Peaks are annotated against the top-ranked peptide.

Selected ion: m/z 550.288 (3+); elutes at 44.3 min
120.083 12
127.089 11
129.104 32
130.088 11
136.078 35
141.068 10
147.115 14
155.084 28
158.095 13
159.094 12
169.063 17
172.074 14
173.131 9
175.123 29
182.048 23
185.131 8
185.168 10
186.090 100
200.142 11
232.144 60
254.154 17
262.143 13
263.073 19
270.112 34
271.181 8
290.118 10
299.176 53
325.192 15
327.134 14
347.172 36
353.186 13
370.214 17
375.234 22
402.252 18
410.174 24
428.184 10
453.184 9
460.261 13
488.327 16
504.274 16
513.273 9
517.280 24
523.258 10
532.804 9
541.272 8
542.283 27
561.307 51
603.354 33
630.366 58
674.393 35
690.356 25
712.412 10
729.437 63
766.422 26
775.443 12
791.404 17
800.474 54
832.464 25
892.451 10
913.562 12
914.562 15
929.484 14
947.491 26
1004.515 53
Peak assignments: 147.115 y1 | 262.143 y2 | 504.274 y4 | 690.356 y5 | 791.404 y6 | 892.451 y7 | 263.073 b2 | 129.104 y1-H2O | 130.088 y1-NH3 | 159.094 imm W
Peptide call: DM[+15.9949]IKPGVTTWEIDK
Estimated probability: 90%
Modifications: oxidation on M2; Elemental formula: C73H117N17O24S; Calculated monoisotopic mass: 1647.8178 Da; Intensity explained: 12%; Bond coverage: 7 of 13; Organism: Brochothrix thermosphacta; Precursor neutral mass: 1647.842 Da; Residues the ladder does not order: D1-M2, I3-V7, E11-I12
Likely also present: ANLAVIDQVR (2+), giving 175.123 y1 | 186.090 b2 | 299.176 b3 | 370.214 b4 | 402.252 y3 | 517.280 y4 | 630.366 y5 | 729.437 y6 | 800.474 y7 | 913.562 y8

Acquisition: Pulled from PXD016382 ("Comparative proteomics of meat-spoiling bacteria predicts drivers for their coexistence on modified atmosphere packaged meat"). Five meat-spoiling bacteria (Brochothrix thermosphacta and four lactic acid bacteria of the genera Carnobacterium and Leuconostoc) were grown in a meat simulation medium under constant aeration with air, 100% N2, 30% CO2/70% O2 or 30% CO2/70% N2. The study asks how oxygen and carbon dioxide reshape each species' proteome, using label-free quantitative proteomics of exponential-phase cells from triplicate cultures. Recorded for this sample: material: bacterial cells; medium: meat simulation medium; time: exponential growth phase. The digesting enzyme was trypsin. Instrument: Q Exactive HF-X; fragmentation: HCD.